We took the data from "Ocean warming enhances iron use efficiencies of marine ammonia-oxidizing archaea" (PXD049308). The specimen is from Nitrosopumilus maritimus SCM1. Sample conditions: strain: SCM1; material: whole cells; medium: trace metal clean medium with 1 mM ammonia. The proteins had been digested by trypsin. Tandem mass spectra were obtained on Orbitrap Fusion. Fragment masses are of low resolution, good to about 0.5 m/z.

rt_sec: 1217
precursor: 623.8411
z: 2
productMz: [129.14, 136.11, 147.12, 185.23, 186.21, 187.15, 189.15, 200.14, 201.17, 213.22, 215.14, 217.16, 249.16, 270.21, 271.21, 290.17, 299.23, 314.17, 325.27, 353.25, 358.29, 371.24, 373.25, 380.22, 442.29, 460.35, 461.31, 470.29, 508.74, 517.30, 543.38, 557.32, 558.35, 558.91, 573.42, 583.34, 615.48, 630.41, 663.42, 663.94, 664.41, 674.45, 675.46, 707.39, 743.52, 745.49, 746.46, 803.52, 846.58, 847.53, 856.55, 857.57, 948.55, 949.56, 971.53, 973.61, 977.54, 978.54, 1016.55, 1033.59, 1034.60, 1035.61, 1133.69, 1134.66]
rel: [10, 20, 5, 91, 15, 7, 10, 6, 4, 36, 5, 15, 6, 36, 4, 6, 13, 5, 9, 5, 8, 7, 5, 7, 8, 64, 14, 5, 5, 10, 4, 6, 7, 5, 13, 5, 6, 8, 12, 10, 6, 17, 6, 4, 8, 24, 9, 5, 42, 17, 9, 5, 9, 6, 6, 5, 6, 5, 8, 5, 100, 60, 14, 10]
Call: IVGMTATLPSEK [very strong]
Modified residues: none
Mass error: +3.0 ppm
Share of listed intensity explained: 66%
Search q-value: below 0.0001
Protein: DEAD/DEAH box helicase domain protein (Nmar_0944, A9A2C9)
Organism: Nitrosopumilus maritimus
Peak assignments:
147.12,y1
460.35,y4
745.49,y7
846.58,y8
977.54,y9
1034.60,y10
1133.69,y11
213.22,b2
270.21,b3
971.53,b10
129.14,y1-18
442.29,y4-18
1016.55,y10-18
185.23,a2
856.55,a9
573.42,y5 or b6
674.45,y6 or b7
461.31,y4 isotope
746.46,y7 isotope
847.53,y8 isotope
1035.61,y10 isotope
1134.66,y11 isotope